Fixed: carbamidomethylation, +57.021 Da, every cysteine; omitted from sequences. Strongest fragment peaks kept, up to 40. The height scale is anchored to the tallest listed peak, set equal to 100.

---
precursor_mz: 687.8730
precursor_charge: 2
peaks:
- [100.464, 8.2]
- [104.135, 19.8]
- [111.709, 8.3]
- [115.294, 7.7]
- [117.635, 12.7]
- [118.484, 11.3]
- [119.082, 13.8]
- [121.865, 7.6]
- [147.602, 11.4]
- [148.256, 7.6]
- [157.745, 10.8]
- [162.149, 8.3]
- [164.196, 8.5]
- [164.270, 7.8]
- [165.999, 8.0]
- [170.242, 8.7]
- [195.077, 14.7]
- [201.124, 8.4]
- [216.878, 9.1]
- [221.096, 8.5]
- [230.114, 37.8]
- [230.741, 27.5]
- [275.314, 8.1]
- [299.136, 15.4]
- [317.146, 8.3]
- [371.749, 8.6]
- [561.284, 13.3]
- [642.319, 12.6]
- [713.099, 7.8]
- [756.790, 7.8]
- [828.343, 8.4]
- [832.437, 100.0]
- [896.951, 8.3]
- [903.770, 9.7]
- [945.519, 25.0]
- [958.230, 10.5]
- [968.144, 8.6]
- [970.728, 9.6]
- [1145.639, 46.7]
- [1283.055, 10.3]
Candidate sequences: {"TQSLLGTLPMGTR": "90%"}
Modified residues: none
Molecular formula: C58H103N17O19S
Calculated monoisotopic mass: 1373.7337 Da
Error: -1.6 ppm
Matched intensity: 44%
Cleavages seen: 5 of 12
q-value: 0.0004
Organism: Mus musculus
Observed mass: 1373.731 Da
Annotation: {"SL internal": 201.124, "b2": 230.114, "b3-H2O": 299.136, "b3": 317.146, "y5": 561.284, "y8": 832.437, "y9": 945.519, "y11": 1145.639}

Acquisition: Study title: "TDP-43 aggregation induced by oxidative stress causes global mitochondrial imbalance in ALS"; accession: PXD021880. Sample source (organism): Mus musculus. Proteins were cut into peptides with trypsin. The instrument used was Q Exactive HF. Multiply charged fragments may be listed at their singly charged m/z, since the data were charge-deconvoluted.